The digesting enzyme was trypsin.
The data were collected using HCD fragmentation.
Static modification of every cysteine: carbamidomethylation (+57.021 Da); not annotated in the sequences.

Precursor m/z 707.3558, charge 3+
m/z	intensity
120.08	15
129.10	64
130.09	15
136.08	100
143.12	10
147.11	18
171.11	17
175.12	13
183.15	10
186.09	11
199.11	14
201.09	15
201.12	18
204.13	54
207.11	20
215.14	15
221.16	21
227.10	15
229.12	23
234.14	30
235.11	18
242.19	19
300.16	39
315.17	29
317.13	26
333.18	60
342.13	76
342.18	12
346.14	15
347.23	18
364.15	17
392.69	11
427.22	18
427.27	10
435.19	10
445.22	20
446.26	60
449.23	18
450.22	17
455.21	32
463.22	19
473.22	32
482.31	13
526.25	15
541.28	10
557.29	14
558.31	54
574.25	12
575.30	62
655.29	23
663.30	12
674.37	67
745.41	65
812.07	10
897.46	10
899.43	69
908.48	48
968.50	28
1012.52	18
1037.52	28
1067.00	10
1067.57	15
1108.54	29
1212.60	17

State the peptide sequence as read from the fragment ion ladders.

A precursor at m/z 707.3558 with charge 3+ means a neutral mass of 2119.046 Da.

The y series is read from the C-terminus and starts from water plus a proton (19.018):
y1 147.11: +128.09 = K
y2 204.13: +57.02 = G
y3 333.18: +129.05 = E
y4 446.26: +113.08 = L/I
y5 575.30: +129.04 = E
y6 674.37: +99.07 = V
y7 745.41: +71.04 = A
y8 908.48: +163.07 = Y
y9 1037.52: +129.04 = E
y10 1108.54: +71.02 = A
End of the y ladder to MH+: 1011.51 = unidentified residues

From the N-terminus, the b series, with one proton (1.007) as its origin:
b2 242.19: +241.18 = possibly K + L/I (order not shown)
b4 427.27: +185.08 = possibly A + N, or G + Q (order not shown)
b5 558.31: +131.04 = M
b(n) 899.43: +341.12 = unidentified residues
b(n) 1012.52: +113.09 = L/I
b(n) 1212.60: +200.08 = possibly A + E (order not shown)

Combined: [gap 241.18][gap 185.08]M[gap 341.12]LAEYAVELEGK. These steps give only the mass of each gap. I and L are not distinguished.

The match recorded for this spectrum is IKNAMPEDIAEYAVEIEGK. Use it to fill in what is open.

Gap 241.18 -> IK (241.179)
Gap 185.08 -> NA (185.080)
Gap 341.12 -> PED (341.122)
The whole peptide comes to 2119.051 Da, against 2119.046 measured.

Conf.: 99%
Fragment annotation: 136.08 -> imm(Y); 342.13 -> PED internal; 899.43 -> b8; 674.37 -> y6; 745.41 -> y7; 129.10 -> y1-H2O; 575.30 -> y5; 446.26 -> y4; 333.18 -> y3; 558.31 -> b5; 204.13 -> y2; 908.48 -> y8; 300.16 -> DIA internal; 455.21 -> PEDI internal; 315.17 -> y3-H2O; 1108.54 -> y10; 1037.52 -> y9; 317.13 -> NAM internal; 229.12 -> DI internal; 655.29 -> PEDIAE internal; 207.11 -> YA-CO internal; 445.22 -> KNAM internal; 463.22 -> EYAV internal; 242.19 -> b2; 235.11 -> YA internal; 1012.52 -> b9; 201.12 -> DI-CO internal; 147.11 -> y1; 1212.60 -> b11; 450.22 -> b8^2; 171.11 -> AV internal; 364.15 -> AEY internal; 201.09 -> AE internal; 130.09 -> y1-NH3; 526.25 -> PEDIA internal; 227.10 -> PE internal; 346.14 -> AEY-H2O internal; 199.11 -> PE-CO internal; 557.29 -> y5-H2O; 186.09 -> NA internal; 427.27 -> b4; 143.12 -> AV-CO internal; 435.19 -> AEYA internal; 541.28 -> b5-NH3